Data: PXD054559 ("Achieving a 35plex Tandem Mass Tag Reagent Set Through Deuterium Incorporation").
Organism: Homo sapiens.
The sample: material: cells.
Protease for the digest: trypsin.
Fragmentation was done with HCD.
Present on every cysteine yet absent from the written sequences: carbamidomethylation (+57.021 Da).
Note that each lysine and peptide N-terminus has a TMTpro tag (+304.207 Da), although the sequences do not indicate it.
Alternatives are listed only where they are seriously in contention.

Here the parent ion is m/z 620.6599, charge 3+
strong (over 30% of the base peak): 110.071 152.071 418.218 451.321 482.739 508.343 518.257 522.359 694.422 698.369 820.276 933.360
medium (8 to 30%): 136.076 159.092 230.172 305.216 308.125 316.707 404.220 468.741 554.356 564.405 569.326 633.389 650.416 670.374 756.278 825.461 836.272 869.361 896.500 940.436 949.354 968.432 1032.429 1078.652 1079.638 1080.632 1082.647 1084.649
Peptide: TYEHEAMWGK
Posterior probability: 99%
Alternative assignments: none close
Elemental formula: C72[13C]14H128N16[15N]4O23S
Theoretical neutral mass: 1858.9533 Da
Mass error: +2.5 ppm
Matched intensity: 58%
Cleavages seen: 8 of 9
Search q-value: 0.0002
From protein: Serine-protein kinase ATM (ATM, Q13315)
Species: Homo sapiens
Observed mass: 1858.958 Da
Peak labels:
imm. H	110.071
imm. Y	136.076
imm. W	159.092
cleaved tag	305.216
b4(2+)	418.218
y1	451.321
b5(2+)	482.739
y2	508.343
b6(2+)	518.257
b2	569.326
a3	670.374
y3	694.422
b3	698.369
y4	825.461
y5	896.500